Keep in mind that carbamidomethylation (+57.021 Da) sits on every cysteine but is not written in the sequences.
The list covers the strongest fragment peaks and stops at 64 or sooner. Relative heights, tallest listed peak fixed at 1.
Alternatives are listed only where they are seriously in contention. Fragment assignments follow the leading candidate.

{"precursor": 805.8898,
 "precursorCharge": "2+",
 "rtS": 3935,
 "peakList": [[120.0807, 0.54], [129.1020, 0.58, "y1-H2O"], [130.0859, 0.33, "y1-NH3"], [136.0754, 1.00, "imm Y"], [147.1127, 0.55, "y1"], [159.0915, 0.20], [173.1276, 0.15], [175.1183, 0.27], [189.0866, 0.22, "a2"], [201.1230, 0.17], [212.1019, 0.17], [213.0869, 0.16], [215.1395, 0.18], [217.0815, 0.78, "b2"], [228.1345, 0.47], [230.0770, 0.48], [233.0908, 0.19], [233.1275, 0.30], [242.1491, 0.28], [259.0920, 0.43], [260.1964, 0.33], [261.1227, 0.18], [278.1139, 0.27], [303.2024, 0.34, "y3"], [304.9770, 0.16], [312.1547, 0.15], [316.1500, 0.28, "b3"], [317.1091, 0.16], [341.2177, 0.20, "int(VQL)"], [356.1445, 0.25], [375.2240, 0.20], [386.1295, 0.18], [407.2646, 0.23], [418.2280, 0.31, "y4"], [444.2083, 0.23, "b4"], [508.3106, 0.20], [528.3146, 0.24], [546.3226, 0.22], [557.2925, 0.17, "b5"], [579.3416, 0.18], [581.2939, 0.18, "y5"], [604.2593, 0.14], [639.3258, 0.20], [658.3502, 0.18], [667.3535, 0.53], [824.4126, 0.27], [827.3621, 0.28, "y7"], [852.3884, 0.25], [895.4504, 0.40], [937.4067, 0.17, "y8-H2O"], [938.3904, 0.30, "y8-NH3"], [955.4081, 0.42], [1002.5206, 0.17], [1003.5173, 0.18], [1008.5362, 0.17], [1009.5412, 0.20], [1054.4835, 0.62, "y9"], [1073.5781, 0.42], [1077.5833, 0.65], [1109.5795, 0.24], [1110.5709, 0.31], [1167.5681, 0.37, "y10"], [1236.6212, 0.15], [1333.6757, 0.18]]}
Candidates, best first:
#1 SEVQLVQDMYN[Deamidated]GVK (99%)
Modifications: deamidation on N11 | Molecular formula: C69H111N17O25S | Monoisotopic mass: 1609.7658 Da | Precursor error: -0.5 ppm | Share of listed intensity explained: 37%

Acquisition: Proteins were proteolysed with trypsin. Mass spectrometer Q Exactive HF-X, fragmentation HCD.